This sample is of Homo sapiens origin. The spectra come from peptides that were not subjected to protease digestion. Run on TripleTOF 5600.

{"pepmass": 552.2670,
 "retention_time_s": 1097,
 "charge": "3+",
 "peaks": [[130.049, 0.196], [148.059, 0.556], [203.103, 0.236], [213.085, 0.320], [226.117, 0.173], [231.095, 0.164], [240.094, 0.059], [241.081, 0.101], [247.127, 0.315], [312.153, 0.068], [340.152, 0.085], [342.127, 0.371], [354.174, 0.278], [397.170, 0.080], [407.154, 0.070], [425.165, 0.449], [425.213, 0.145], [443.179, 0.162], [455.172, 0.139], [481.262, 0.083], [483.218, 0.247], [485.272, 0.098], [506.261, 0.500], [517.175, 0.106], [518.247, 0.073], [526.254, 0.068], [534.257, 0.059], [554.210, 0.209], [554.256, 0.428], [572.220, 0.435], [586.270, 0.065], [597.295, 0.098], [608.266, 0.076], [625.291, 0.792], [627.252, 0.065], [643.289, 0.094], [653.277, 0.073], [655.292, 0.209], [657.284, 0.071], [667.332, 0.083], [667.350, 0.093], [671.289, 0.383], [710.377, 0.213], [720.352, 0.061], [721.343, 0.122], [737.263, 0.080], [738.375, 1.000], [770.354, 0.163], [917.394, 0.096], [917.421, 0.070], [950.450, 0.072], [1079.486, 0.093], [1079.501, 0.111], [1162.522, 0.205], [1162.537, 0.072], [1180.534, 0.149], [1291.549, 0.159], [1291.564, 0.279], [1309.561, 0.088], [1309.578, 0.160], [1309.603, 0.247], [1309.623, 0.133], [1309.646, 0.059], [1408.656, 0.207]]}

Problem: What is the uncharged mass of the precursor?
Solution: M = (m/z − 1.00728) × 3 = 1653.779 Da.

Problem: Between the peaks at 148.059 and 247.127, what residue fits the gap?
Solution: Between the peaks lies a gap of 99.068, matching valine (V), for which the residue mass is 99.068.

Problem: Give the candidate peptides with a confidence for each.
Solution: APQQEALPDETEVVE, secure

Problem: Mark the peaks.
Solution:
m/z 738.375: b7
m/z 625.291: b6
m/z 148.059: y1
m/z 572.220: internal PDETE
m/z 554.256: b5
m/z 671.289: internal PDETEV
m/z 342.127: internal PDE
m/z 247.127: y2
m/z 1291.564: b12-H2O
m/z 354.174: internal PQQ
m/z 483.218: internal PQQE
m/z 1309.603: b12
m/z 710.377: a7
m/z 1408.656: b13
m/z 130.049: y1-H2O
m/z 443.179: internal PDET
m/z 1180.534: b11
m/z 425.213: b4
m/z 721.343: b7-NH3
m/z 1079.501: b10
m/z 597.295: a6
m/z 608.266: b6-NH3
m/z 950.450: b9
m/z 1162.537: b11-H2O
m/z 917.421: y8

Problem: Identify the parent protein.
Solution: SPARC (SPARC, P09486), residues 18 to 32.